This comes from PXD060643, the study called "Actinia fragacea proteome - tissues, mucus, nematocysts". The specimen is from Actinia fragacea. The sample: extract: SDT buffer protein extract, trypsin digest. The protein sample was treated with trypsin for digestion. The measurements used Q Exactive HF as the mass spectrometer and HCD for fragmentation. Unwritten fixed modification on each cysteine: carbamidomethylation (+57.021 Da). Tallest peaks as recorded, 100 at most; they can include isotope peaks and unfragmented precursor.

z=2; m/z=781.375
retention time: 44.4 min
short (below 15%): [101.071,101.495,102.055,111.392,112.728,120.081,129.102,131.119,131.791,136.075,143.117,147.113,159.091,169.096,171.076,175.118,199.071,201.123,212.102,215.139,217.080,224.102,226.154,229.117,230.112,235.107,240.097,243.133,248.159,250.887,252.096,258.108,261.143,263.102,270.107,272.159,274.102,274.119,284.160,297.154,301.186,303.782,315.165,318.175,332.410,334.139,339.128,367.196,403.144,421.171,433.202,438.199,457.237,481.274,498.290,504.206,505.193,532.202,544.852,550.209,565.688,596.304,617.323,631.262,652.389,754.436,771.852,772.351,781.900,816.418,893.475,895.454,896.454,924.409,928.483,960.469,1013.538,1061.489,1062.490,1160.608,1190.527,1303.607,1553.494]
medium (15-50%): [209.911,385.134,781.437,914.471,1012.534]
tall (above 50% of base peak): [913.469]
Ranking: {"ESADFVPAQALDGNK": "firm"}
Formula: C67H104N18O25
Calculated mass: 1560.7420 Da
Explained intensity: 57%
Backbone bonds with an ion: 9 of 14
Measured neutral mass: 1560.735 Da
Residues whose order the peaks leave open: E1-S2, A3-D4, A8-Q9, A10-L11, G13-N14
Fragment ions: 147.11 (y1+), 318.18 (y3+), 433.20 (y4+), 617.32 (y6+), 816.42 (y8+), 913.47 (y9+), 457.24 (y9++), 1012.53 (y10+), 217.08 (b2+), 403.14 (b4+), 550.21 (b5+), 129.10 (y1-H2O+), 895.45 (y9-H2O+), 896.45 (y9-NH3+), 199.07 (b2-H2O+), 270.11 (b3-H2O+), 385.13 (b4-H2O+), 532.20 (b5-H2O+), 631.26 (b6-H2O+), 102.06 (a1+), 169.10 (internal-PA), 201.12 (internal-LD-CO), 229.12 (internal-LD), 235.11 (internal-DF-CO), 263.10 (internal-DF), 274.10 (internal-SAD), 297.15 (internal-PAQ), 334.14 (internal-ADF), 421.17 (internal-SADF), 481.27 (internal-PAQAL), 596.30 (internal-PAQALD), 101.07 (imm Q), 120.08 (imm F), 914.47 (y9+ 13C), 1013.54 (y10+ 13C)